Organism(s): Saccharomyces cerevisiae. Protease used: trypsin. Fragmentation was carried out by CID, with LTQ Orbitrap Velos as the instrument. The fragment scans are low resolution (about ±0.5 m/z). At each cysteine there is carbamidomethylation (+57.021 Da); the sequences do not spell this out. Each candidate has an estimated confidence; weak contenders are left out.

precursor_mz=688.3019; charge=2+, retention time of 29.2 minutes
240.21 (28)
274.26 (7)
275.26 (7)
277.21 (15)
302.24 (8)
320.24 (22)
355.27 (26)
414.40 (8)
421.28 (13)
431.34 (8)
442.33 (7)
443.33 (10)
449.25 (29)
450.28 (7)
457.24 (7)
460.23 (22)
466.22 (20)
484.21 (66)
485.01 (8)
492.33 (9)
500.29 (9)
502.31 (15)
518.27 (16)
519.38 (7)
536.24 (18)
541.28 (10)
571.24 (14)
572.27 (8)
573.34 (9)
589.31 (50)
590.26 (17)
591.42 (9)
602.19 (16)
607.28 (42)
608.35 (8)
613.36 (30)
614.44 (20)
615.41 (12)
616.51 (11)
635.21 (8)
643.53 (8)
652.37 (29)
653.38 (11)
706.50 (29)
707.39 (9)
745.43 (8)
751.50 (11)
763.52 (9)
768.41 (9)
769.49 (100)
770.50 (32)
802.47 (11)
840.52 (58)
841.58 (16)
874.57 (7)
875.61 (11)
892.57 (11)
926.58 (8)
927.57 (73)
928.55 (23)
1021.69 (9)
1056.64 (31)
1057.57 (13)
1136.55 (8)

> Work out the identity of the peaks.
{"y2": 240.21, "b3-H2O": 302.24, "b3": 320.24, "y3": 355.27, "a4": 421.28, "b4-H2O": 431.34, "b4": 449.25, "b4 isotope": 450.28, "y4": 484.21, "b5-H2O": 518.27, "b5-H2O isotope": 519.38, "b5": 536.24, "b6-H2O": 589.31, "b6-H2O isotope": 590.26, "b6": 607.28, "b6 isotope": 608.35, "y5": 613.36, "y6-H2O": 652.37, "b7": 706.50, "b7 isotope": 707.39, "b8-H2O": 745.43, "b8": 763.52, "y7": 769.49, "y7 isotope": 770.50, "y8": 840.52, "y8 isotope": 841.58, "b9-H2O": 874.57, "b9": 892.57, "y9": 927.57, "y9 isotope": 928.55, "y10": 1056.64, "y10 isotope": 1057.57, "b11": 1136.55}

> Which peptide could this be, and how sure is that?
DGFESAVGEEDSK[Label:13C(6)]
Posterior probability: 99%

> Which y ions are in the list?
y2, y3, y4, y5, y7, y8, y9 and y10.